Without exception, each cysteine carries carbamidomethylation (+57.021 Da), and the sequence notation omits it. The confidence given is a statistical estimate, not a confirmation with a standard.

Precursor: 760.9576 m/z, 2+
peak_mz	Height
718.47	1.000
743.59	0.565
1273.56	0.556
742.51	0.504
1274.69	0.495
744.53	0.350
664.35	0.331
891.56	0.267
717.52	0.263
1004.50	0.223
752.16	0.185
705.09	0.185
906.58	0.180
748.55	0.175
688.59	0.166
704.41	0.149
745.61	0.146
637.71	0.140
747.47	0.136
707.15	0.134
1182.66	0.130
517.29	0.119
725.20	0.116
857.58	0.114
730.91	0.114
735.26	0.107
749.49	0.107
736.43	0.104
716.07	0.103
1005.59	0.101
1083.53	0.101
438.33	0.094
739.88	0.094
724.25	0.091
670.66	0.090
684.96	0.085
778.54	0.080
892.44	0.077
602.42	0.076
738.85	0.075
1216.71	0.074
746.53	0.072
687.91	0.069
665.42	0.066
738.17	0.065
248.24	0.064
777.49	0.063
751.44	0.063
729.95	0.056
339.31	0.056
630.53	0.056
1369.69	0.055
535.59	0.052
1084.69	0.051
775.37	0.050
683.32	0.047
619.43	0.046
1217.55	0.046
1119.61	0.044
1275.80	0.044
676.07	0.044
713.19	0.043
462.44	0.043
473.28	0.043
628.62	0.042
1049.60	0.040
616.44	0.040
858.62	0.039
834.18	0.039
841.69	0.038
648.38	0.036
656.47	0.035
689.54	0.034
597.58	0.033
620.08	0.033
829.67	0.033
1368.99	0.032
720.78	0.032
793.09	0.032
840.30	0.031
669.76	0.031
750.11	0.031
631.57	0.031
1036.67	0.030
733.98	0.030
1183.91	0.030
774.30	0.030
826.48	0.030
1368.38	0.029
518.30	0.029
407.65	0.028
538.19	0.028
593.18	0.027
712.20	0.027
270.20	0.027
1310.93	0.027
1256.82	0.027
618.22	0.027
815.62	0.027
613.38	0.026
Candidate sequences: {"LK[+6.0201]GPDINLPEVSVK[+6.0201]": "high, 99%"}
Formula: C56[13C]12H117N17O21 | Share of listed intensity explained: 36% | Cleavages seen: 11 of 13 | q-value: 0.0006 | Taxon: Mus musculus | Observed mass: 1519.901 Da
Labelled peaks: 248.24 [b2] | 339.31 [y3] | 438.33 [y4] | 517.29 [b5] | 518.30 [b5+i] | 602.42 [a6] | 613.38 [b6-NH3] | 630.53 [b6] | 637.71 [y12^2] | 664.35 [y6] | 665.42 [y6+i] | 684.96 [b13^2] | 704.41 [y13^2] | 752.16 [prec-H2O^2] | 777.49 [y7] | 857.58 [b8] | 858.62 [b8+i] | 891.56 [y8] | 892.44 [y8+i] | 1004.50 [y9] | 1005.59 [y9+i] | 1083.53 [b10] | 1084.69 [b10+i] | 1119.61 [y10] | 1182.66 [b11] | 1216.71 [y11] | 1217.55 [y11+i] | 1273.56 [y12] | 1274.69 [y12+i]

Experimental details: Species sampled: Mus musculus. Sample conditions: strain: TtT/GF; material: cultured cells; silac mix: vehicle (light) and SB431542 TGFβ receptor I inhibitor (heavy); fraction: fraction 11. Enzyme used for proteolysis: trypsin. Data were collected on LTQ Orbitrap. Fragment masses are of low resolution, good to about 0.5 m/z.